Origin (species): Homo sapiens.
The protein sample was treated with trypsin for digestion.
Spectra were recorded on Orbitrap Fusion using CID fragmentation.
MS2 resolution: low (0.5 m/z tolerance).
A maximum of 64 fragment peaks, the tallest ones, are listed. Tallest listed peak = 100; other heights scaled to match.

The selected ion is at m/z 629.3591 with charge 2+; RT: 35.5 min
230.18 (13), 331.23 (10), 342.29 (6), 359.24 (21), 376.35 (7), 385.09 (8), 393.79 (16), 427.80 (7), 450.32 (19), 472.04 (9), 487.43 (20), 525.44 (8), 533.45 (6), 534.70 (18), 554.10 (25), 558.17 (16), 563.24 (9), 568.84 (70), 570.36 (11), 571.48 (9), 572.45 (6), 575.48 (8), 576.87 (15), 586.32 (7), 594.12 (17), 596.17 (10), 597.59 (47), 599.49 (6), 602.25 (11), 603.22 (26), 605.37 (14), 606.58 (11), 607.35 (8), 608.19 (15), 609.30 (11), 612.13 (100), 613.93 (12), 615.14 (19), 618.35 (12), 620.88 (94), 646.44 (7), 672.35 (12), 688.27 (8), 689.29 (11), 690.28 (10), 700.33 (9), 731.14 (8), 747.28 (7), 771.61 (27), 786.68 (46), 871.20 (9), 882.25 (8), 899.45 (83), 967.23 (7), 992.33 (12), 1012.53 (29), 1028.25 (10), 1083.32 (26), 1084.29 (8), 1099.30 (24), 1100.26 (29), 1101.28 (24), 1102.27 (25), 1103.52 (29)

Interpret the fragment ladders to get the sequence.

The precursor sits at m/z 629.3591 with charge 2+, so the neutral mass is 1256.704 Da.

The y ions, taken from the C-terminus, build up from water plus a proton (19.018):
y(n) 586.32: +567.30 = an unread stretch
y(n) 700.33: +114.01 = N
y(n) 771.61: +71.28 = A
y(n) 899.45: +127.84 = Q
End of the y ladder to MH+: 358.26 = E with the terminal +229.16

b series, read from the N-terminus, starting from a proton (1.007):
b2 487.43: +486.42 = perhaps A + W, or C(+57.02) + P, or E + Q, or R + T, after taking off the terminal +229.16 (order unknown)
b3 558.17: +70.74 = A
b4 672.35: +114.18 = N
b5 786.68: +114.33 = N
b7 1012.53: +225.85 = perhaps E + P, or L/I + L/I (order unknown)
MH+ minus water minus the last b ion: 227.17 = perhaps A + R, or L/I + N, or Q + V (order unknown)

Sequence with mass gaps: [+229.1629]-EQANN[225.85][227.17].

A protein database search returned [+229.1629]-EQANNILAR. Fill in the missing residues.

225.85 Da is IL, whose residues add up to 226.168.
227.17 Da is AR, whose residues add up to 227.138.
Whole peptide: calculated 1256.704 Da, measured 1256.704.

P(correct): 0.99
Ion assignments:
331.23 → a1
342.29 → y3-NH3
359.24 → y3 or b1
450.32 → y8^2
487.43 → b2
558.17 → b3
586.32 → y5
672.35 → b4
700.33 → y6
771.61 → y7
786.68 → b5
899.45 → y8
1012.53 → b7